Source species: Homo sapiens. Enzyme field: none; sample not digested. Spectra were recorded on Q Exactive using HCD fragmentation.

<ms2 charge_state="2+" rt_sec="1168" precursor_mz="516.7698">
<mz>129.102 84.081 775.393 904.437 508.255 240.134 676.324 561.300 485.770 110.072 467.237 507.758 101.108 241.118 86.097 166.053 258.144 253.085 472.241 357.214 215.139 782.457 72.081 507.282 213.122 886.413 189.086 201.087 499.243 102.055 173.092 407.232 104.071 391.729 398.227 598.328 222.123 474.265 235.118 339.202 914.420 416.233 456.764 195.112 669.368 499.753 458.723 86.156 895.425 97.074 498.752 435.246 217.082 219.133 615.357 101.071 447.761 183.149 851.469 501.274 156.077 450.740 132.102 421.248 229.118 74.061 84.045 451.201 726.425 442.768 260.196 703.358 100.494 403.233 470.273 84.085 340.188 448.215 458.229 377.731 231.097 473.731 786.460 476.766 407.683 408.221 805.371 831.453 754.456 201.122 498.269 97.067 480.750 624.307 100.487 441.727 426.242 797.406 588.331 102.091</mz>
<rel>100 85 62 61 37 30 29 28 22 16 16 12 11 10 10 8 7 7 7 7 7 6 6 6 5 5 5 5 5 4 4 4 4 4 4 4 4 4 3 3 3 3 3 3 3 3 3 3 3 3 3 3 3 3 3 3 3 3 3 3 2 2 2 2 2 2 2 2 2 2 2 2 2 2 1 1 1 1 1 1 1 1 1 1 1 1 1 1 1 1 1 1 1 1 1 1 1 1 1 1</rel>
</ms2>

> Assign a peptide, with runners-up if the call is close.
KEVDSAREV
Probability correct: 99%

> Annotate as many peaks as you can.
403.233 = y3; 474.265 = y4; 561.300 = y5; 676.324 = y6; 775.393 = y7; 904.437 = y8; 258.144 = b2; 357.214 = b3; 472.241 = b4; 458.229 = b8++; 229.118 = y2-H2O; 240.134 = b2-H2O; 241.118 = b2-NH3; 339.202 = b3-H2O; 340.188 = b3-NH3; 101.108 = a1; 507.758 = prec-H2O++; 508.255 = prec-NH3++; 72.081 = immonium V; 84.045 = immonium E-H2O; 84.081 = immonium K-NH3; 102.055 = immonium E

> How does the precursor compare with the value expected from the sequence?
The error is +0.3 ppm, given a calculated m/z of 516.7696.

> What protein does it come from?
Fanconi anemia group J protein (BRIP1, Q9BX63), residues 1177 to 1185.